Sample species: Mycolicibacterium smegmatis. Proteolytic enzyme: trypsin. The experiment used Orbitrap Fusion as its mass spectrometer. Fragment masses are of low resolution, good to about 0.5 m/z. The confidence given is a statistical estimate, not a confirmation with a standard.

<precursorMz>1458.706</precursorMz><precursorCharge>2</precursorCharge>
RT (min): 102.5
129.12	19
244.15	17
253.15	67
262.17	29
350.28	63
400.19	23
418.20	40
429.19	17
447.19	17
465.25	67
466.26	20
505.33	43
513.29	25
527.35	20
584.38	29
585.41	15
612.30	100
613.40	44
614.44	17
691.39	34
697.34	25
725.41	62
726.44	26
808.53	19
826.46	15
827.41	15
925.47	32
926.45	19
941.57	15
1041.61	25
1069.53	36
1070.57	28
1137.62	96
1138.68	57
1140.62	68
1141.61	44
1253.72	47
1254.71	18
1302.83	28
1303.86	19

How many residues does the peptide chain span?
27 residues in total.

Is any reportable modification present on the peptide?
No, none.

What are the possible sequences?
VLHDFITNEALPGTGVDPDSFWSGVDK, confident, 99%

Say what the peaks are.
262.17 -> y2 | 418.20 -> y4 | 505.33 -> y5 | 691.39 -> y6 | 925.47 -> y8 | 1137.62 -> y10 | 350.28 -> b3 | 465.25 -> b4 | 612.30 -> b5 | 725.41 -> b6 | 826.46 -> b7 | 1069.53 -> b9 | 1140.62 -> b10 | 1253.72 -> b11 | 129.12 -> y1-H2O | 244.15 -> y2-H2O | 400.19 -> y4-H2O | 447.19 -> b4-H2O | 808.53 -> b7-H2O | 584.38 -> a5 | 697.34 -> a6 | 1041.61 -> a9 | 466.26 -> b4 isotope | 613.40 -> b5 isotope | 726.44 -> b6 isotope | 926.45 -> y8 isotope | 1070.57 -> b9 isotope | 1138.68 -> y10 isotope | 1141.61 -> b10 isotope | 1254.71 -> b11 isotope

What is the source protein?
Malate synthase G (glcB, I7FMS9), residues 15 to 41.

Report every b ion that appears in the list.
b3, b4, b5, b6, b7, b9, b10 and b11.

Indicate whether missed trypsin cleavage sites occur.
Count: 0.

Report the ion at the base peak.
Peak at m/z 612.30, assigned b5: the first 5 residues (VLHDF), charge 1+.